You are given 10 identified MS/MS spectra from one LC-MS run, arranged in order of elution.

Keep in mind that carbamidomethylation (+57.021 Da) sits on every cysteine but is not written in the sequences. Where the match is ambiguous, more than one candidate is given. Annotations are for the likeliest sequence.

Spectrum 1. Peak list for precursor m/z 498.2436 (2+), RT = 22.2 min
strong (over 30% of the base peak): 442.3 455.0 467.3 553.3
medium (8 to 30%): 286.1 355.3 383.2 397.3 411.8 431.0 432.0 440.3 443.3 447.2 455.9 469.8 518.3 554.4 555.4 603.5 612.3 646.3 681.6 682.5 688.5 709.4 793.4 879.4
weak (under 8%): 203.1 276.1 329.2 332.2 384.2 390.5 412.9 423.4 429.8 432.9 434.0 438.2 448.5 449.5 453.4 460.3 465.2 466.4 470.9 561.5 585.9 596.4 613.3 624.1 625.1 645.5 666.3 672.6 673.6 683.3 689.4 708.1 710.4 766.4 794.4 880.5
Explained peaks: 203.1 b2, 332.2 b3-H2O, 397.3 y7++, 447.2 y4, 460.3 b4-H2O, 518.3 y5, 646.3 y6, 793.4 y7, 794.4 y7 isotope
Proposed peptide: TTFQAGQDK [0.90]

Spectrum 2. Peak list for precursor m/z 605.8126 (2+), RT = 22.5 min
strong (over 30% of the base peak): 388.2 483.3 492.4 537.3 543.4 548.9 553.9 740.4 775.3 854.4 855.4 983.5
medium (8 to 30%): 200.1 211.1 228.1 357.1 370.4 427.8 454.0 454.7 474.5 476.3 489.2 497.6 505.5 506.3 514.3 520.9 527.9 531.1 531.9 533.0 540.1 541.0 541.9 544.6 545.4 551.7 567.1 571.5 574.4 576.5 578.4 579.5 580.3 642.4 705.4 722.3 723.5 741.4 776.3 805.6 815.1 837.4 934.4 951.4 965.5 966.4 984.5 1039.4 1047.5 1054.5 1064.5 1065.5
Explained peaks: 200.1 a2, 211.1 b2-NH3, 228.1 b2, 357.1 b3, 388.2 y3, 427.8 y7++, 489.2 y4, 492.4 y8++, 548.9 y9++, 580.3 a5, 722.3 b6 or y6-H2O, 740.4 y6, 741.4 y6 isotope, 837.4 y7-NH3, 854.4 y7, 855.4 y7 isotope, 934.4 b8-NH3, 951.4 b8, 966.4 y8-NH3, 983.5 y8, 984.5 y8 isotope, 1047.5 b9-NH3, 1064.5 b9, 1065.5 b9 isotope
Proposed peptide: NLENHNTQIK [0.99]

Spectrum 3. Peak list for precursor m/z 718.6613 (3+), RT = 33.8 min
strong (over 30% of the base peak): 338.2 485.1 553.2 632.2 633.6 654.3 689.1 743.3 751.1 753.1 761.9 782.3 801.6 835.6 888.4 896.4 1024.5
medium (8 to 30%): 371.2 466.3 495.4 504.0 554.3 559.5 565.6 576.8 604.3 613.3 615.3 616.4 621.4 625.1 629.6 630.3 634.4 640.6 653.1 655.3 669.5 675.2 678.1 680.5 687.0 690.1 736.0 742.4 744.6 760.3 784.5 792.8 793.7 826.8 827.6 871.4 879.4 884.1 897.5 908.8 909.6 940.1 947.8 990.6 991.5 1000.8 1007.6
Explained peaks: 338.2 y2, 371.2 b3, 466.3 y3, 485.1 b4, 553.2 y4, 554.3 y4 isotope, 576.8 y9++, 615.3 b5-NH3, 632.2 b5, 633.6 y10++, 654.3 y5, 655.3 y5 isotope, 687.0 b11++, 751.1 b12++, 760.3 b6, 761.9 y12++, 782.3 y6, 801.6 b13++, 835.6 y13++, 888.4 b7, 896.4 y7, 897.5 y7 isotope, 990.6 b16++, 1024.5 y8
Proposed peptide: NQQNFQQNQQNQTSQYR [0.99]

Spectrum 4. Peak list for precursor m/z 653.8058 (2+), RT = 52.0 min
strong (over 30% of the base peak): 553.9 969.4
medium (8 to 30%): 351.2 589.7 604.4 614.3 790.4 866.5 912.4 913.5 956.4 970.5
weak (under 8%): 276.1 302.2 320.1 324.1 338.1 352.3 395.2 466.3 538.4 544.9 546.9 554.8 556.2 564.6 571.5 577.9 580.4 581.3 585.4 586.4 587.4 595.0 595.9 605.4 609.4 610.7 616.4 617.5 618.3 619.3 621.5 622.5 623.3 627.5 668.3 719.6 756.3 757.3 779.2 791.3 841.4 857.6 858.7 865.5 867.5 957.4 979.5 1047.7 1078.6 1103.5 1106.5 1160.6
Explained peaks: 320.1 b3-H2O, 338.1 b3, 351.2 y3, 352.3 y3 isotope, 395.2 b4, 466.3 y4, 553.9 y10++, 604.4 y11++, 668.3 y6, 841.4 b8, 912.4 y8, 913.5 y8 isotope, 956.4 b9, 957.4 b9 isotope, 969.4 y9, 970.5 y9 isotope, 1103.5 b10, 1106.5 y10, 1160.6 b11
Proposed peptide: VTHGPFSDDFGK [0.99]

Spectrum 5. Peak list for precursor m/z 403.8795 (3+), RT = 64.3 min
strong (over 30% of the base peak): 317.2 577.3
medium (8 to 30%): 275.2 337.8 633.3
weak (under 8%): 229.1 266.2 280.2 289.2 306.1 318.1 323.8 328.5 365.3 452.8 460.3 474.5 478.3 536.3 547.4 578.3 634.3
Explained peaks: 280.2 b5-H2O++, 306.1 y2, 317.2 y5++, 337.8 b6++, 452.8 b8++, 478.3 b4, 536.3 y4, 577.3 b5, 578.3 b5 isotope, 633.3 y5, 634.3 y5 isotope
Proposed peptide: SRFSVPMVMR [0.90]

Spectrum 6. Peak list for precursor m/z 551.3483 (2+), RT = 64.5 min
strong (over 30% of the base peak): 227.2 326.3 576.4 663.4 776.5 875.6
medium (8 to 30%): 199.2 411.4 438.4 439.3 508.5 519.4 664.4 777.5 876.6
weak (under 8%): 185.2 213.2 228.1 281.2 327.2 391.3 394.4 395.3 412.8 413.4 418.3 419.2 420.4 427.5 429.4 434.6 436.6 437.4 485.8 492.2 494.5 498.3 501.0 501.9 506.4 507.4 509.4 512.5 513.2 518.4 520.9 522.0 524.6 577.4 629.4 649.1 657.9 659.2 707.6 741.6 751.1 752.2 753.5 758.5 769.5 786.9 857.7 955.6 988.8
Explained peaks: 199.2 a2, 227.2 b2, 326.3 b3, 411.4 a4, 418.3 y4, 438.4 y9++, 439.3 b4, 508.5 b5-H2O, 509.4 b5-H2O isotope, 519.4 y5, 576.4 y6, 577.4 y6 isotope, 663.4 y7, 664.4 y7 isotope, 753.5 b8-H2O, 758.5 y8-H2O, 776.5 y8, 777.5 y8 isotope, 875.6 y9, 876.6 y9 isotope, 955.6 b10
Proposed peptide: ILVISGTSLAK [0.99]

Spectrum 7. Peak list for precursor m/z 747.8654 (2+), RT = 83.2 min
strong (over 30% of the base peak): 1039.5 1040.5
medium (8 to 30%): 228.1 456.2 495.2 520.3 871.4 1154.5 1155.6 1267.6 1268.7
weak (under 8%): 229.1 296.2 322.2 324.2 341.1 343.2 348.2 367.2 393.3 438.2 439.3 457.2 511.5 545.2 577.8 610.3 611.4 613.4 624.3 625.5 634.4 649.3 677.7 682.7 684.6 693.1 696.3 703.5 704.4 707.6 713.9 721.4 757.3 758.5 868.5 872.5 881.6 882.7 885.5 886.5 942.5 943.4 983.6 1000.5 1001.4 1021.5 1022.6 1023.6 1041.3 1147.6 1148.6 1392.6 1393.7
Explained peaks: 228.1 b2, 324.2 b3-NH3, 341.1 b3, 348.2 y3, 438.2 b4-H2O, 439.3 b4-NH3, 456.2 b4, 457.2 b4 isotope, 495.2 y4, 520.3 y9++, 577.8 y10++, 610.3 y5, 611.4 y5 isotope, 624.3 b6, 634.4 y11++, 757.3 y6, 758.5 y6 isotope, 868.5 b8-NH3, 871.4 y7, 872.5 y7 isotope, 885.5 b8, 942.5 y8, 943.4 y8 isotope, 1000.5 b9, 1021.5 y9-H2O, 1039.5 y9, 1040.5 y9 isotope, 1147.6 b10, 1154.5 y10, 1155.6 y10 isotope, 1267.6 y11, 1268.7 y11 isotope
Proposed peptide: LNLDPANFDFSNK [0.99]

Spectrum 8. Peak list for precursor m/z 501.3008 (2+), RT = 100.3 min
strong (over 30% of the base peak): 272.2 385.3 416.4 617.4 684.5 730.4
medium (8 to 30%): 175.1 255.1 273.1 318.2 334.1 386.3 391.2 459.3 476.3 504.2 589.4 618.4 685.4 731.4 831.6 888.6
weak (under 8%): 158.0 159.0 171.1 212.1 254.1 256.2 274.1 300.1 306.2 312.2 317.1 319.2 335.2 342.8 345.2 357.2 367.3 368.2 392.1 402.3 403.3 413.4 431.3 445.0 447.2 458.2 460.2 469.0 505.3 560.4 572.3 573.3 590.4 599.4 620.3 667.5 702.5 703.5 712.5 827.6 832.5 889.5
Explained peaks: 159.0 immonium W, 171.1 b2, 175.1 y1, 254.1 y2-H2O, 255.1 y2-NH3, 272.2 y2, 300.1 b3-H2O, 318.2 b3, 342.8 y5++, 368.2 y3-NH3, 385.3 y3, 386.3 y3 isotope, 416.4 y6++, 476.3 a4, 504.2 b4, 505.3 b4 isotope, 589.4 a5, 617.4 b5, 618.4 b5 isotope, 684.5 y5, 685.4 y5 isotope, 702.5 a6, 730.4 b6, 731.4 b6 isotope, 831.6 y6, 832.5 y6 isotope, 888.6 y7, 889.5 y7 isotope
Proposed peptide: LGFWLLPR [0.99]

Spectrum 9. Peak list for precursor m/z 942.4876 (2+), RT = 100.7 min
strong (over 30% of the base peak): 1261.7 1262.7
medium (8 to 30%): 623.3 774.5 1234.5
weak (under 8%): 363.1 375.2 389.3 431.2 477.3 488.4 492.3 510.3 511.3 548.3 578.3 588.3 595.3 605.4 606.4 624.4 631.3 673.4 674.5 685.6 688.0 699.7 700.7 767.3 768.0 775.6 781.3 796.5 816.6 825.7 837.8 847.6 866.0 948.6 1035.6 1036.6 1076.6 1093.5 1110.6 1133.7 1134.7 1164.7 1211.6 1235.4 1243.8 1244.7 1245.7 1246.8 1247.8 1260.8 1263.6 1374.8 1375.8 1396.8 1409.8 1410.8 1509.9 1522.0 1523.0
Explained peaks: 363.1 b3, 375.2 y3, 488.4 y4, 492.3 b4-H2O, 510.3 b4, 511.3 b4 isotope, 595.3 a5, 605.4 b5-H2O, 623.3 b5, 624.4 b5 isotope, 631.3 y11++, 673.4 y6, 674.5 y6 isotope, 688.0 y12++, 774.5 y7, 775.6 y7 isotope, 1035.6 y9, 1036.6 y9 isotope, 1093.5 b9-NH3, 1110.6 b9, 1164.7 y10, 1211.6 b10, 1244.7 y11-NH3, 1245.7 y11-NH3 isotope, 1261.7 y11, 1262.7 y11 isotope, 1374.8 y12, 1375.8 y12 isotope, 1396.8 b12, 1509.9 b13, 1522.0 y13, 1523.0 y13 isotope
Proposed peptide: SFQFLPENFTGQISLR [0.99]

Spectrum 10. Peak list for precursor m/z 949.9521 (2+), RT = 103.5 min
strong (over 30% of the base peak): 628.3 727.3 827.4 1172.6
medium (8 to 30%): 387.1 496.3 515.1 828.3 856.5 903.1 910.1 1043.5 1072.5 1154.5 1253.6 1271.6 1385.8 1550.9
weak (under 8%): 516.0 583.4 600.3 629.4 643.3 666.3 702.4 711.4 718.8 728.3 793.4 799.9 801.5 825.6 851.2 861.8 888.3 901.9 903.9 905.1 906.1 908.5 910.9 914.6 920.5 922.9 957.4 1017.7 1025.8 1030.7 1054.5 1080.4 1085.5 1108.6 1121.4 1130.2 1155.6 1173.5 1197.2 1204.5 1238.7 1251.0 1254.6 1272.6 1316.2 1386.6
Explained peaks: 387.1 b3, 496.3 y4, 515.1 b4, 516.0 b4 isotope, 600.3 a5, 628.3 b5, 629.4 b5 isotope, 643.3 y5, 727.3 b6, 728.3 b6 isotope, 827.4 y7, 828.3 y7 isotope, 856.5 b7, 957.4 b8, 1043.5 y9, 1054.5 b9-H2O, 1072.5 b9, 1154.5 y10-H2O, 1155.6 y10-H2O isotope, 1172.6 y10, 1173.5 y10 isotope, 1253.6 y11-H2O, 1271.6 y11, 1272.6 y11 isotope, 1550.9 b13
Proposed peptide: (pyro)-QFQQIVETDPSFFSSR [0.99]

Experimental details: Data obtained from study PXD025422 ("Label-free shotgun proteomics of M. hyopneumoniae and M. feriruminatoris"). The study's record names Mesomycoplasma hyopneumoniae 232 and Mycoplasma feriruminatoris. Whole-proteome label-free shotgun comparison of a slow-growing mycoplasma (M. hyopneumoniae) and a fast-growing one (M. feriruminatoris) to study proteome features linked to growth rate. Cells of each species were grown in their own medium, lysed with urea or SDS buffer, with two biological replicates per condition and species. Conditions of this sample: strain: 232; material: cells; medium: Hayflick medium without glucose with 0.5% sodium pyruvate; time: 48 h growth. The digest was prepared with trypsin. Instrument and fragmentation method: LTQ Orbitrap Velos, CID. Fragment tolerance: 0.5 m/z.